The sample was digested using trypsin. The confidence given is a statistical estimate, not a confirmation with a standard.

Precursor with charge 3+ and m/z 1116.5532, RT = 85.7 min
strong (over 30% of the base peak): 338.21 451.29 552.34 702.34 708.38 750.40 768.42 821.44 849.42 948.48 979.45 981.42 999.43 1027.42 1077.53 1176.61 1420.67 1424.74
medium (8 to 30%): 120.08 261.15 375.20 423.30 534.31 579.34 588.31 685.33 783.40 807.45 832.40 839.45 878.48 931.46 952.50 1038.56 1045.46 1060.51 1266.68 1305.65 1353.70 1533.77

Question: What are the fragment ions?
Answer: 261.15 = y2 +NK, 375.20 = y3 +N, 588.31 = y5 +VN, 702.34 = y6 +N, 849.42 = y7 +F, 948.48 = y8 +V, 1077.53 = y9 +E, 1176.61 = y10 +V, 1305.65 = y11 +E, 1420.67 = y12 +D, 1533.77 = y13 +L, 338.21 = b3 +(-17.03)-QII, 451.29 = b4 +I, 552.34 = b5 +T, 768.42 = b7 +DT, 839.45 = b8 +A, 685.33 = y6-NH3, 832.40 = y7-NH3, 931.46 = y8-NH3, 1060.51 = y9-NH3, 750.40 = b7-H2O, 821.44 = b8-H2O, 423.30 = a4, 120.08 = F immonium

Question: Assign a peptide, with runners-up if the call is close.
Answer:
* (-17.03)-QIIITDTALESIAGFEELDEVEVFNVNNNK | almost certain, 99%

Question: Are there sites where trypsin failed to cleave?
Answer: None were missed.

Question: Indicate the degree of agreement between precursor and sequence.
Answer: The calculated value is m/z 1116.5558, and the resulting error is -2.4 ppm.

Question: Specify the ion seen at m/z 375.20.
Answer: The identity of the m/z 375.20 peak is y3: the last 3 residues (NNK), charge 1+.